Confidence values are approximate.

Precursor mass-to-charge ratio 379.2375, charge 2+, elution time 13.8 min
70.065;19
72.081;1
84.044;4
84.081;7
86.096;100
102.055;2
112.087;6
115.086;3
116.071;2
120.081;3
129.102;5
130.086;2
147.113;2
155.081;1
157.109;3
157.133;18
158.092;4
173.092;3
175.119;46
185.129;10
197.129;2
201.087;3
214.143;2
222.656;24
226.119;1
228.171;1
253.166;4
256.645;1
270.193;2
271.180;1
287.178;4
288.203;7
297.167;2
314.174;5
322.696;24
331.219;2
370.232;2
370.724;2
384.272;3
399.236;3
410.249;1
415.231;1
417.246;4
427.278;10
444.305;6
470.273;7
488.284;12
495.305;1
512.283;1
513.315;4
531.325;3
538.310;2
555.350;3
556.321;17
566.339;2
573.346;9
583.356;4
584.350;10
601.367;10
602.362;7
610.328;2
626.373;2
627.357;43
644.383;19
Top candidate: KAAAGAIR 55%
Observed mass: 756.460 Da
Explained peaks: 86.096 L/I immonium; 175.119 y1; 470.273 b6; 288.203 y2; 84.081 K-NH3 immonium; 112.087 R-NH3 immonium; 253.166 b3-H2O; 583.356 b7; 158.092 y1-NH3; 399.236 b5; 157.109 y1-H2O; 370.724 p-NH3++; 270.193 y2-H2O; 370.232 p-H2O++; 271.180 b3

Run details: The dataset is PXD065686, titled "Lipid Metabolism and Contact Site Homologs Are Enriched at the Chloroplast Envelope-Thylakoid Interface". The sample was prepared from Lathyrus oleraceus. Protein digestion was performed with trypsin. Data acquired on Orbitrap Eclipse.